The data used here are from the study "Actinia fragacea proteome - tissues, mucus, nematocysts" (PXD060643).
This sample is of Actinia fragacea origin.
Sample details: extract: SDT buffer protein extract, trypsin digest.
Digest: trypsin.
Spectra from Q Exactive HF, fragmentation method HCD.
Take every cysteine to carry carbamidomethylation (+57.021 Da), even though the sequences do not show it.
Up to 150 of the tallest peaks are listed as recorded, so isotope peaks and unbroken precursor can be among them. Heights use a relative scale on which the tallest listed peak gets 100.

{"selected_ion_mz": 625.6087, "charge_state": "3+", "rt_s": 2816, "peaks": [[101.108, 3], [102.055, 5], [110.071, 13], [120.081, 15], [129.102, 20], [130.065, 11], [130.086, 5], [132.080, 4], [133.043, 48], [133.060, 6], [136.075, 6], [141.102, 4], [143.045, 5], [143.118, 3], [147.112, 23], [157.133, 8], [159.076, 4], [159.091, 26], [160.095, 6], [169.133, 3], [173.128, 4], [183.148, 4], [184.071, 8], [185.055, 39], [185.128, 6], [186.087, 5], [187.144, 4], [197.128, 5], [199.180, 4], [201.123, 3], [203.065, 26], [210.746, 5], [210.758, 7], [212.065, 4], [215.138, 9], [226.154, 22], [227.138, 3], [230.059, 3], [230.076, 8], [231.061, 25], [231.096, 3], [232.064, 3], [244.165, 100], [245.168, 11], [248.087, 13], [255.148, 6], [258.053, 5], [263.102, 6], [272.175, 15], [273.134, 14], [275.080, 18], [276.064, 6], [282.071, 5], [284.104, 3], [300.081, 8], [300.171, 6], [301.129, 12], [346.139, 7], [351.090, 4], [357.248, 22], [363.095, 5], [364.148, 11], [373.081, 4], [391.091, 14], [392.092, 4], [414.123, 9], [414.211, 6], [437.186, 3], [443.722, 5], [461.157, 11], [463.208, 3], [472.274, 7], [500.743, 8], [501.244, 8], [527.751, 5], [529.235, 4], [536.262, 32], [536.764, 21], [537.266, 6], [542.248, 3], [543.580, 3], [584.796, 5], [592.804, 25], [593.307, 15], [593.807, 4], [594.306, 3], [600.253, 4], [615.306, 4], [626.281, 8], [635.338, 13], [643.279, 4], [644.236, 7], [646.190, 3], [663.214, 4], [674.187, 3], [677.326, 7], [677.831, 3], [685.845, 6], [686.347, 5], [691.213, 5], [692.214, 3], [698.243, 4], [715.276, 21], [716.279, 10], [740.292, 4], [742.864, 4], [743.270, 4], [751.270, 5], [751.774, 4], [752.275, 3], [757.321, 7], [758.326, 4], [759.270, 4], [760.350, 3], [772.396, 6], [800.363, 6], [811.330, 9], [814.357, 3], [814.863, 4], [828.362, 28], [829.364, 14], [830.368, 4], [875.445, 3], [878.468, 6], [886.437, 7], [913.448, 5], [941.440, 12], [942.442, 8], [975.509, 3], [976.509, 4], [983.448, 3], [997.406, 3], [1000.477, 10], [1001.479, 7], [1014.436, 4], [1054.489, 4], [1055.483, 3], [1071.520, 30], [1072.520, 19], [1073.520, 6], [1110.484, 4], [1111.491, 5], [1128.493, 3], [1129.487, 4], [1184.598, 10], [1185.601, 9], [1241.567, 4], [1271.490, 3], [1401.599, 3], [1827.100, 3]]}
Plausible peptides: unidentified
Neutral mass: 1873.804 Da